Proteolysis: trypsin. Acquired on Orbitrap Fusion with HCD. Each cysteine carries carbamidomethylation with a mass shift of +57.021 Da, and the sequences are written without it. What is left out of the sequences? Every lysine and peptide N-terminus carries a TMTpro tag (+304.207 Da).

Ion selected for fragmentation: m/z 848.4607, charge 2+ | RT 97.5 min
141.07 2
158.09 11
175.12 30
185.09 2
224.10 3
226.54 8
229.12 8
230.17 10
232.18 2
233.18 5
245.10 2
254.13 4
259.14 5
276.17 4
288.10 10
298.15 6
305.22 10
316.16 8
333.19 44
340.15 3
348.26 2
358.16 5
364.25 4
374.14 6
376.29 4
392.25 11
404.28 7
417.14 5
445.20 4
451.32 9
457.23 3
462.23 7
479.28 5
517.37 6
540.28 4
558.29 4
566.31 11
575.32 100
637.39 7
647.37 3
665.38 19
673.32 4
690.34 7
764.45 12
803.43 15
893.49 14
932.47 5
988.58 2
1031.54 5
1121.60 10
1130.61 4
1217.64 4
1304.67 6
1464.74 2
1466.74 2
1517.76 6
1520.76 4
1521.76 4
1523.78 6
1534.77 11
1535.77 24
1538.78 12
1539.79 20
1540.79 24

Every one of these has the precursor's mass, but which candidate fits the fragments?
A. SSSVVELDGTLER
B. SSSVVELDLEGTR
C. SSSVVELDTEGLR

B (SSSVVELDLEGTR). The b and y ions that match come to 16 for A, 19 for B and 16 for C.

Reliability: 0.99
Marked peaks: 158.09 (y1-NH3), 175.12 (y1), 229.12 (internal VE), 259.14 (y2-NH3), 276.17 (y2), 305.22 (whole tag), 316.16 (y3-NH3), 333.19 (y3), 340.15 (internal ELD-H2O), 358.16 (internal ELD), 364.25 (a1), 392.25 (b1), 445.20 (y4-NH3), 457.23 (internal VELD), 462.23 (y4), 479.28 (b2), 558.29 (y5-NH3), 566.31 (b3), 575.32 (y5), 637.39 (a4), 647.37 (b4-H2O), 665.38 (b4), 673.32 (y6-NH3), 690.34 (y6), 764.45 (b5), 803.43 (y7), 893.49 (b6), 932.47 (y8), 1031.54 (y9), 1121.60 (b8), 1130.61 (y10), 1217.64 (y11), 1304.67 (y12)